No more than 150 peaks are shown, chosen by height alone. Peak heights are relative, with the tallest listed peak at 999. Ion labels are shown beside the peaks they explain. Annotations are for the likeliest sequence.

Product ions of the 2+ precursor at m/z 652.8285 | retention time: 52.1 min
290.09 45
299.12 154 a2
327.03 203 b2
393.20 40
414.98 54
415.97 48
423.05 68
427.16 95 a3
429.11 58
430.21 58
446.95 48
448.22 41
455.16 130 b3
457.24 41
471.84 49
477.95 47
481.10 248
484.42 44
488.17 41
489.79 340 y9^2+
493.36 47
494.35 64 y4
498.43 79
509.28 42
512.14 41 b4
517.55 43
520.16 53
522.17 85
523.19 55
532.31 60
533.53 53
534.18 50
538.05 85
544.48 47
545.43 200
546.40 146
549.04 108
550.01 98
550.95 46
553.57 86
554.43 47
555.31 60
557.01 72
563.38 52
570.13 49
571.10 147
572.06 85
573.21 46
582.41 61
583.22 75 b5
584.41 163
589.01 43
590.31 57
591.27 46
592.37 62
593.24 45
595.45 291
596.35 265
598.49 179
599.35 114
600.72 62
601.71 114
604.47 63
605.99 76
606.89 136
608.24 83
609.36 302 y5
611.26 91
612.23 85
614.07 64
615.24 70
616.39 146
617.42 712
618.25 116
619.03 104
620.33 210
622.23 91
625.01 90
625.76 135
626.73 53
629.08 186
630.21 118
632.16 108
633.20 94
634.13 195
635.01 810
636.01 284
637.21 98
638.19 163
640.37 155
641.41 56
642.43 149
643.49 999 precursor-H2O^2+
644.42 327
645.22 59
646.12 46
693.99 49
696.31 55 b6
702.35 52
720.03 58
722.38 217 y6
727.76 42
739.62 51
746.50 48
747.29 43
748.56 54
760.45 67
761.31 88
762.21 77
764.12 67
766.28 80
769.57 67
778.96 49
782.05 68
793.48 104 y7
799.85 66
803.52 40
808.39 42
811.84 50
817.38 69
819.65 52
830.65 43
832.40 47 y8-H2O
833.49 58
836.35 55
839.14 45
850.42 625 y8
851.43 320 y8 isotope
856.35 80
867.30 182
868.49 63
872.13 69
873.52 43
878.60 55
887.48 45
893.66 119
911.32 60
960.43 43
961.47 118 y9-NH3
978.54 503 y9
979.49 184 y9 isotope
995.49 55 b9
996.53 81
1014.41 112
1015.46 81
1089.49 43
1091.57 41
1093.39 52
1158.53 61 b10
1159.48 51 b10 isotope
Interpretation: YYQGAIDALYK (confidence 0.99)
Modified residues: none
Molecular formula: C62H89N13O18
Precursor error: -1.8 ppm
Matched intensity: 28%
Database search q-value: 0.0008
Precursor neutral mass: 1303.642 Da

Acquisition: Cleaved with trypsin. Fragmented using CID. MS2 resolution: low (0.5 m/z tolerance).